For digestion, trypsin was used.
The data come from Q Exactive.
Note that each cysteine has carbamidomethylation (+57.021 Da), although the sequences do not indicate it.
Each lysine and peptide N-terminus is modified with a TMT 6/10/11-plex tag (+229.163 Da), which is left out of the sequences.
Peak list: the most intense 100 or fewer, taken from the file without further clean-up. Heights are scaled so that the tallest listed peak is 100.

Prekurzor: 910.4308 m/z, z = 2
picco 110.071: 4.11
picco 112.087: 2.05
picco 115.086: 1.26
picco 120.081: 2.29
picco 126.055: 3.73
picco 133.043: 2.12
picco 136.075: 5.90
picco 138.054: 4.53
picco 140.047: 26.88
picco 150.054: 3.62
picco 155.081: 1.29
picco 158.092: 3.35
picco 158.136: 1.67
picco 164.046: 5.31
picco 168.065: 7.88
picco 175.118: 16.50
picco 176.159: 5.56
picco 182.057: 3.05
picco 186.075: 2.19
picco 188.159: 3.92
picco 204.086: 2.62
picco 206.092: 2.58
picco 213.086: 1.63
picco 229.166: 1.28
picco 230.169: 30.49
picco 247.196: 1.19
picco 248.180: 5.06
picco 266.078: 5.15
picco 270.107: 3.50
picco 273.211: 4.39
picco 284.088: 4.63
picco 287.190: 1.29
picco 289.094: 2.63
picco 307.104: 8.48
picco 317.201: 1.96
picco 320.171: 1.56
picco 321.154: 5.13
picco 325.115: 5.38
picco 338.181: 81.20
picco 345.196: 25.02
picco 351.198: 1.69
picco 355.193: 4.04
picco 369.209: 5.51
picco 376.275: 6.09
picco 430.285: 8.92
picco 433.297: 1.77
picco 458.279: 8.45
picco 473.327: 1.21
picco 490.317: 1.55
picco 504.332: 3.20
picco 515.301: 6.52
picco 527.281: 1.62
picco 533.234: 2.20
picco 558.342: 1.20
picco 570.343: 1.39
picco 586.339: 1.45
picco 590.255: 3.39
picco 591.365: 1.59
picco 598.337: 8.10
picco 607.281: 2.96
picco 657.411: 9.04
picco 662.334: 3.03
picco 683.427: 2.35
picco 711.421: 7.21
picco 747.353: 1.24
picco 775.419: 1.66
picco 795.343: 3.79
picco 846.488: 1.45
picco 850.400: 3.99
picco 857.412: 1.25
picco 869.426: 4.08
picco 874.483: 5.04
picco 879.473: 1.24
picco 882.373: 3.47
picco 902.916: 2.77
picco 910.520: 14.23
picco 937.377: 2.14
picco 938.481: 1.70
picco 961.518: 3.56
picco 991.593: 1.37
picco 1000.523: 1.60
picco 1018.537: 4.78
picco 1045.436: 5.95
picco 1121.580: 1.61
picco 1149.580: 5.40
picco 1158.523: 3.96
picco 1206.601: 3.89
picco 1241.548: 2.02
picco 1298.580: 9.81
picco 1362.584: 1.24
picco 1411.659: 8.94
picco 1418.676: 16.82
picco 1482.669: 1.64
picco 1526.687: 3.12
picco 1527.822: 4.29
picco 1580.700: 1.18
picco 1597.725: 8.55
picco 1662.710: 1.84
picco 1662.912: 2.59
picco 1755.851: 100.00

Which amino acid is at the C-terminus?
Arginine, symbol R.

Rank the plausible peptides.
{"N[+0.9840]IGM[+15.9949]IYSGMGPDYR": 0.99}

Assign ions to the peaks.
ion	m/z
y1	175.118
y2	338.181
y5	607.281
y7	795.343
y8	882.373
y9	1045.436
y10	1158.523
y12	1362.584
b1	345.196
b2	458.279
b3	515.301
b4	662.334
b5	775.419
b6	938.481
b12	1482.669
y1-NH3	158.092
y2-H2O	320.171
y2-NH3	321.154
y4-NH3	533.234
y5-NH3	590.255
y12-CH4SO	1298.580
y13-CH4SO	1411.659
b4-CH4SO	598.337
b5-CH4SO	711.421
b6-CH4SO	874.483
b7-CH4SO	961.518
b8-CH4SO	1018.537
b9-CH4SO	1149.580
b10-CH4SO	1206.601
b12-CH4SO	1418.676
a1	317.201
a2	430.285
int. GPD	270.107
imm(R-NH3)	112.087
imm(Y)	136.075
intact tag	230.169

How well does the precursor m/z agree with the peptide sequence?
theoretical_mz=910.4315; error=-0.7 ppm.

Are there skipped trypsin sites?
No, none.

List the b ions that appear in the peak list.
b1, b2, b3, b4, b5, b6 and b12.